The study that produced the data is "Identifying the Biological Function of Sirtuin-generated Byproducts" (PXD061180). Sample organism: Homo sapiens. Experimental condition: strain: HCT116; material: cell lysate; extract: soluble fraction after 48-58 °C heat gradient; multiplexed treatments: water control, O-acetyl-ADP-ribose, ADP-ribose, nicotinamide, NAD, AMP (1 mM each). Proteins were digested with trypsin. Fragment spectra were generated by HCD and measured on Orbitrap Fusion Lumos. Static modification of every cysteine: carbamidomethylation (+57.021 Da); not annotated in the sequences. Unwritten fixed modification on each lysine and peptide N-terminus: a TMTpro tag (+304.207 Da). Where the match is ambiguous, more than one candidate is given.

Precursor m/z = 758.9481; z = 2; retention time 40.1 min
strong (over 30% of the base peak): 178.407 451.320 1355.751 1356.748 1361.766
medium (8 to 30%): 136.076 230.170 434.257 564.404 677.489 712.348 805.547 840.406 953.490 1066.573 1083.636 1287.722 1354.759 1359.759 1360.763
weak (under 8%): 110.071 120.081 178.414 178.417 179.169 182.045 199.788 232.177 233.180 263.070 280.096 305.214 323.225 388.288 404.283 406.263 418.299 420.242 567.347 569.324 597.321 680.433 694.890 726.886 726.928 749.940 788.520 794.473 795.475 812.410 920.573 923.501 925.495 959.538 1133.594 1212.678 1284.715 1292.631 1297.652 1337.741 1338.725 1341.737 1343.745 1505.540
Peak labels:
451.32,y1
564.40,y2
677.49,y3
805.55,y4
920.57,y5
1083.64,y6
434.26,b1
597.32,b2
712.35,b3
840.41,b4
953.49,b5
1066.57,b6
788.52,y4-NH3
406.26,a1
569.32,a2
812.41,a4
925.50,a5
749.94,precursor-H2O^2+
136.08,imm(Y)
305.21,tag ion
Proposed peptide: EYDQLLK
Estimated confidence: confident, 99%
Mods: only the fixed ones; Precursor mass error: +1.5 ppm; Matched intensity: 41%; Protein match: B-cell receptor-associated protein 29 (BCAP29, Q9UHQ4); Position in protein: 218-224; Measured neutral mass: 1515.882 Da